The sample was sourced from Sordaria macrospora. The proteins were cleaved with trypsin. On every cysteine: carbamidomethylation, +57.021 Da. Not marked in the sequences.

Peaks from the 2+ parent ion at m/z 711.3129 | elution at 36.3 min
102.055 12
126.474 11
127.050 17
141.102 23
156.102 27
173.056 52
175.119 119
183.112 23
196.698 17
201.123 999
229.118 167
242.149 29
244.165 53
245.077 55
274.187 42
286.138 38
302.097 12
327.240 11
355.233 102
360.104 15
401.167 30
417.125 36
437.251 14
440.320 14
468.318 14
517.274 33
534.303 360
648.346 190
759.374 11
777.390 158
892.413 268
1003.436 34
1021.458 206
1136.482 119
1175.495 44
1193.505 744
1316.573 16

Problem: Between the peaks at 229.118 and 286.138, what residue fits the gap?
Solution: A residue mass of 57.021, that of glycine (G), matches the observed gap of 57.020.

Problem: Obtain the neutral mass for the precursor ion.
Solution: Using (m/z − 1.00728) × 2, the mass is 1420.611 Da.

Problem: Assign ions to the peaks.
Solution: 175.119: y1, 274.187: y2, 437.251: y3, 534.303: y4, 648.346: y5, 777.390: y6, 892.413: y7, 1021.458: y8, 1136.482: y9, 1193.505: y10, 229.118: b2, 286.138: b3, 401.167: b4, 517.274: y4-NH3, 759.374: y6-H2O, 1175.495: y10-H2O, 201.123: a2, 173.056: int GD, 245.077: int DE, 302.097: int GDE, 360.104: int DED, 417.125: int GDED, 102.055: imm(E)

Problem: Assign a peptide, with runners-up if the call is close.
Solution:
  DIGDEDENPYVR [99%]

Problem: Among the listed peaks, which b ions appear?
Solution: b2, b3 and b4.

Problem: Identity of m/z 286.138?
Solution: m/z 286.138 represents b3, namely the first 3 residues (DIG), charge 1+.

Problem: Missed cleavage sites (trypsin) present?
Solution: Count: 0.